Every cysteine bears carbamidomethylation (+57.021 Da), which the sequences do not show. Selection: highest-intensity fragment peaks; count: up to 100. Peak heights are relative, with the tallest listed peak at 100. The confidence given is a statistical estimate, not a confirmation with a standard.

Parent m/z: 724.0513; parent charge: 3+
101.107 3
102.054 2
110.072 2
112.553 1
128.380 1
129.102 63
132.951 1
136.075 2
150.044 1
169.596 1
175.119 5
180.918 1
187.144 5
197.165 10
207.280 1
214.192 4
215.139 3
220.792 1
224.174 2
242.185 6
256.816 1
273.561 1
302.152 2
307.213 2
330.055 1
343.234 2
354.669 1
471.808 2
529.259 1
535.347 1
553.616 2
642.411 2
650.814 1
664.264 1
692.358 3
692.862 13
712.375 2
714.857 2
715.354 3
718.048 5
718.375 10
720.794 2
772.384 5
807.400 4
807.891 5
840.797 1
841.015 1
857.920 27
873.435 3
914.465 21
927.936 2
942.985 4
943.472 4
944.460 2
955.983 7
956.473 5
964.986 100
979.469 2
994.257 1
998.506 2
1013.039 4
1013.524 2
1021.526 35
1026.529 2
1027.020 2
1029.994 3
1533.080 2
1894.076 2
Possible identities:
1. KITITNDQNRLTPEEIER: near certain, 99%
Elemental formula: C91H156N28O33; Calculated monoisotopic mass: 2169.1390 Da; Explained intensity: 63%; Precursor neutral mass: 2169.132 Da; Order not fixed by the main ion series: N6-D7, Q8-L11, P13-E17
Peak identities: 101.107 (a1); 102.054 (immonium E); 175.119 (y1); 187.144 (internal IT-CO); 214.192 (a2); 215.139 (internal IT); 224.174 (b2-H2O); 242.185 (b2); 343.234 (b3); 529.259 (y4-NH3); 692.862 (y11++); 718.048 (precursor-H2O+++); 718.375 (precursor-NH3+++); 772.384 (y6); 807.400 (y13++); 857.920 (y14++); 873.435 (y7); 914.465 (y15++); 955.983 (y16-H2O++); 956.473 (y16-NH3++); 964.986 (y16++); 1021.526 (y17++)

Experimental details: Sample source (organism): Homo sapiens. Fragmentation was done with HCD.